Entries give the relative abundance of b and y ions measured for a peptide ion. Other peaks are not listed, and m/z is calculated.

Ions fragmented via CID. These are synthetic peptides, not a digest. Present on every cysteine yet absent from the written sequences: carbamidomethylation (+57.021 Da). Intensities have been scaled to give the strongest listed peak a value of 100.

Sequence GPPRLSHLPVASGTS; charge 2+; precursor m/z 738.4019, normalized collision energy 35
(207.098,1) "y(2)"
(252.134,1) "b(3)"
(264.119,1) "y(3)"
(351.151,1) "y(4)"
(373.209,1) "b(7)++"
(408.235,1) "b(4)"
(422.188,5) "y(5)"
(429.751,6) "b(8)++"
(478.246,3) "y(10)++"
(478.277,3) "b(9)++"
(521.257,4) "y(6)"
(521.319,4) "b(5)"
(527.811,14) "b(10)++"
(563.330,37) "b(11)++"
(606.846,19) "b(12)++"
(608.352,8) "b(6)"
(618.309,66) "y(7)"
(635.357,15) "b(13)++"
(661.365,3) "y(13)++"
(685.881,73) "b(14)++"
(709.891,7) "y(14)++"
(731.393,4) "y(8)"
(745.410,9) "b(7)"
(858.494,100) "b(8)"
(868.452,3) "y(9)"
(955.484,5) "y(10)"
(955.547,5) "b(9)"
(1054.616,18) "b(10)"
(1068.568,2) "y(11)"
(1125.653,7) "b(11)"
(1212.685,1) "b(12)"
(1224.670,1) "y(12)"
(1269.706,1) "b(13)"
(1321.722,4) "y(13)"

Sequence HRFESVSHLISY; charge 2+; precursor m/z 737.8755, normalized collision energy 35
(269.113,2) "y(2)"
(294.167,2) "b(2)"
(360.190,1) "y(6)++"
(382.197,1) "y(3)"
(422.209,1) "b(7)++"
(441.236,1) "b(3)"
(453.240,1) "y(8)++"
(490.738,33) "b(8)++"
(495.281,2) "y(4)"
(547.281,100) "b(9)++"
(570.278,5) "b(4)"
(591.295,1) "y(10)++"
(603.823,84) "b(10)++"
(632.340,4) "y(5)"
(647.339,42) "b(11)++"
(657.310,2) "b(5)"
(669.346,2) "y(11)++"
(719.372,13) "y(6)"
(756.379,10) "b(6)"
(818.441,1) "y(7)"
(843.411,6) "b(7)"
(905.473,2) "y(8)"
(980.470,9) "b(8)"
(1034.515,1) "y(9)"
(1093.554,6) "b(9)"
(1181.584,2) "y(10)"
(1206.638,1) "b(10)"
(1293.670,1) "b(11)"
(1337.685,1) "y(11)"

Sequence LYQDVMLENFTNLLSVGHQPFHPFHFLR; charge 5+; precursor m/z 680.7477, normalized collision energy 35
(218.139,1) "y(3)++"
(240.471,1) "y(5)+++"
(277.155,2) "b(2)"
(286.669,1) "y(4)++"
(288.203,1) "y(2)"
(318.508,1) "y(7)+++"
(360.203,1) "y(5)++"
(405.213,2) "b(3)"
(408.729,1) "y(6)++"
(435.271,1) "y(3)"
(442.568,1) "y(10)+++"
(477.259,1) "y(7)++"
(488.255,4) "y(11)+++"
(507.262,2) "y(12)+++"
(520.240,3) "b(4)"
(540.284,2) "y(13)+++"
(572.330,2) "y(4)"
(599.319,1) "y(9)++"
(619.309,18) "b(5)"
(644.685,8) "y(16)+++"
(663.349,28) "y(10)++"
(716.381,100) "y(18)+++"
(719.399,1) "y(5)"
(731.878,1) "y(11)++"
(750.349,31) "b(6)"
(760.389,3) "y(12)++"
(765.404,29) "y(19)+++"
(809.923,1) "y(13)++"
(816.452,3) "y(6)"
(853.439,4) "y(14)++"
(862.093,2) "b(22)+++"
(863.433,9) "b(7)"
(884.127,13) "y(22)+++"
(894.444,1) "b(23)+++"
(909.981,2) "y(15)++"
(927.808,1) "y(23)+++"
(943.467,1) "b(24)+++"
(953.510,1) "y(7)"
(966.523,1) "y(16)++"
(992.476,6) "b(8)"
(999.173,1) "y(25)+++"
(1023.545,1) "y(17)++"
(1074.068,1) "y(18)++"
(1100.579,1) "y(8)"
(1106.519,6) "b(9)"
(1150.573,1) "b(20)++"
(1197.632,1) "y(9)"
(1253.587,1) "b(10)"
(1354.635,1) "b(11)"
(1468.678,1) "b(12)"

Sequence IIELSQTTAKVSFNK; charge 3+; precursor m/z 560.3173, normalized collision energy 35
(204.616,1) "y(3)++"
(227.175,8) "b(2)"
(248.132,1) "y(4)++"
(261.156,1) "y(2)"
(297.666,1) "y(5)++"
(356.218,3) "b(3)"
(361.713,1) "y(6)++"
(397.232,1) "y(7)++"
(408.224,1) "y(3)"
(447.756,1) "y(8)++"
(469.302,2) "b(4)"
(495.256,1) "y(4)"
(498.280,1) "y(9)++"
(543.314,1) "b(10)++"
(556.334,1) "b(5)"
(592.848,1) "b(11)++"
(594.325,1) "y(5)"
(605.825,10) "y(11)++"
(636.364,1) "b(12)++"
(662.367,13) "y(12)++"
(684.393,1) "b(6)"
(722.420,1) "y(6)"
(726.888,100) "y(13)++"
(783.430,8) "y(14)++"
(785.440,1) "b(7)"
(886.488,1) "b(8)"
(894.504,1) "y(8)"
(957.525,1) "b(9)"
(995.552,1) "y(9)"
(1085.620,1) "b(10)"